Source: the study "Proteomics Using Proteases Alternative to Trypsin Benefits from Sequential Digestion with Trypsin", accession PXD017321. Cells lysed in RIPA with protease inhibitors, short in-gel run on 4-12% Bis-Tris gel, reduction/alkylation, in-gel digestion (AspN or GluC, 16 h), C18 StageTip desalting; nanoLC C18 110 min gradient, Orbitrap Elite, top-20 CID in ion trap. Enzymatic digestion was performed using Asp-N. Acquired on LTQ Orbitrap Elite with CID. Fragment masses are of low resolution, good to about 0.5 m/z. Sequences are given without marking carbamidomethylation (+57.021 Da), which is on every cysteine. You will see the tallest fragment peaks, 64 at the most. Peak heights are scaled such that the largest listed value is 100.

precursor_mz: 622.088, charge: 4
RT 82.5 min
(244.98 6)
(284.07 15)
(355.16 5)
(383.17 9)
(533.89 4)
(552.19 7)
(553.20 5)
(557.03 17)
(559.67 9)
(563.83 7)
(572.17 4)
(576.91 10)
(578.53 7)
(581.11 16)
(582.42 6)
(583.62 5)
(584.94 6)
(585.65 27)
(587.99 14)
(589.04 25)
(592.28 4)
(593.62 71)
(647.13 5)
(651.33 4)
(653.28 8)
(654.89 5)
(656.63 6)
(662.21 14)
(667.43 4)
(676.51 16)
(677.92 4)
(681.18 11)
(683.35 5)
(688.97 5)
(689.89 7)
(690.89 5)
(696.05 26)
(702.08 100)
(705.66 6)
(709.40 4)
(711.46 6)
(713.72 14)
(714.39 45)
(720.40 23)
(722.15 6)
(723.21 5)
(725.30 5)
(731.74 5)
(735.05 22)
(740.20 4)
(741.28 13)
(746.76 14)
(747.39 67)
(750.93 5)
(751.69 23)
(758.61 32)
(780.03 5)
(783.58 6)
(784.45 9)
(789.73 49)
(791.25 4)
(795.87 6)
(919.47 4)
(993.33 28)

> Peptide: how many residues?
Peptide length = 22 residues.

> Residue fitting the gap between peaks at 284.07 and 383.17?
The distance between the peaks is 99.10, which fits the residue mass of valine (V), 99.07.

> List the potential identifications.
DPAVPIKDRDEIVKALKENSFT
Match confidence: confident

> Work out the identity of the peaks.
- 284.07: b3
- 383.17: b4
- 587.99: b16+++
- 589.04: y15+++
- 593.62: b6
- 689.89: y12++
- 702.08: y18+++
- 725.30: y6
- 747.39: y13++
- 758.61: y20+++

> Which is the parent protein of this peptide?
Elongation factor 3 (tef3, O94489), residues 517 to 538.

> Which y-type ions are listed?
y6, y12, y13, y15, y18 and y20.

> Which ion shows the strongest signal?
That peak, m/z 702.08, is y18+++: the last 18 residues (PIKDRDEIVKALKENSFT), charge 3+.